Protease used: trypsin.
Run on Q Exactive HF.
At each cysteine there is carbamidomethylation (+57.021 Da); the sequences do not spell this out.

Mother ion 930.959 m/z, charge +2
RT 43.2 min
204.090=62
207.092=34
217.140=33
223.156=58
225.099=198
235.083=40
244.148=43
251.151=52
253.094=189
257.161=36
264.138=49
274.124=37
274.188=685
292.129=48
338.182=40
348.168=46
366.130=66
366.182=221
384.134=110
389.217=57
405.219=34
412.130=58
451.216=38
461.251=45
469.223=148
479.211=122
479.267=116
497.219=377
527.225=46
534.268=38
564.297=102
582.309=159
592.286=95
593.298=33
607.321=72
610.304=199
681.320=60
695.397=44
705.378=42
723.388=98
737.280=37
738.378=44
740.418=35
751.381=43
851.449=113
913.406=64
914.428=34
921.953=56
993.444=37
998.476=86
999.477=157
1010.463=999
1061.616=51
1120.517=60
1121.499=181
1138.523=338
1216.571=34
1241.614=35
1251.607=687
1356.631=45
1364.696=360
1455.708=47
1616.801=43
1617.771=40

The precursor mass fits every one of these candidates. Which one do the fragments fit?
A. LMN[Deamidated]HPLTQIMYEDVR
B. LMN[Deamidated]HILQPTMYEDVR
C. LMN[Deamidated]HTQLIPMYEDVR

Answer: B (LMN[Deamidated]HILQPTMYEDVR).

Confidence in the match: 98%
Assignments: 274.188 [y2 +VR], 389.217 [y3 +D], 681.320 [y5 +YE], 913.406 [y7 +TM], 1010.463 [y8 +P], 1138.523 [y9 +Q], 1251.607 [y10 +L], 1364.696 [y11 +I], 751.381 [y12 2+ +H], 497.219 [b4], 610.304 [b5 +I], 723.388 [b6 +L], 851.449 [b7 +Q], 257.161 [y2-NH3], 993.444 [y8-NH3], 1120.517 [y9-H2O], 1121.499 [y9-NH3], 479.211 [b4-H2O], 592.286 [b5-H2O], 705.378 [b6-H2O], 217.140 [a2], 469.223 [a4], 582.309 [a5], 695.397 [a6], 921.953 [precursor-H2O 2+], 223.156 [internal HI-CO], 225.099 [internal N[Deamidated]H-CO], 251.151 [internal HI], 253.094 [internal N[Deamidated]H], 384.134 [internal MN[Deamidated]H], 737.280 [internal PTMYED]